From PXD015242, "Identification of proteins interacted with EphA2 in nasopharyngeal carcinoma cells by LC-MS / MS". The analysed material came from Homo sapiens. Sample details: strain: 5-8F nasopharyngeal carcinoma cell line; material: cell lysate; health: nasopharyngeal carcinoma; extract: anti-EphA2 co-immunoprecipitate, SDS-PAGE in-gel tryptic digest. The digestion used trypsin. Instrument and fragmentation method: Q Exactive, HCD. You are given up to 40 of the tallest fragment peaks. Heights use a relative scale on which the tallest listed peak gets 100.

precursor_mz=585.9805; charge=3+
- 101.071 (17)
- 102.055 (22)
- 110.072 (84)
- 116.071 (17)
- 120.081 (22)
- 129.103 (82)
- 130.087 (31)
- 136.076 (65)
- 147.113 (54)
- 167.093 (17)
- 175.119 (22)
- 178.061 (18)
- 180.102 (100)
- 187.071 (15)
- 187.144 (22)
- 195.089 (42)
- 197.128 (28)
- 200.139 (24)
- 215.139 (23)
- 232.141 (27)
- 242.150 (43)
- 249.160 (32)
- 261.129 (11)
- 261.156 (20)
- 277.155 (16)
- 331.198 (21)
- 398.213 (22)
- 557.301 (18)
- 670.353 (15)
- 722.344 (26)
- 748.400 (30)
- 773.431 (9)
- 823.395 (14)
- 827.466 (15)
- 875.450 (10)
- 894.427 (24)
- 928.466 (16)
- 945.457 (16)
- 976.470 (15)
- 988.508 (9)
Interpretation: IM(+15.99)GVLTHLDSFKHNK (confidence 99%)
Calculated mass: 1754.9138 Da | Intensity explained: 38% | Bond coverage: 7 of 14 | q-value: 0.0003 | Species: Homo sapiens | Stretches of unproven order: I1-M2, G3-V4, L5-H7, D9-K12
Explained peaks:
110.07: imm. H
120.08: imm. F
129.10: y1-18
130.09: y1-17
147.11: y1
197.13: b2-64
261.13: b2
261.16: y2
398.21: y3
670.35: y11^2+
748.40: b13^2+
875.45: y7
988.51: y8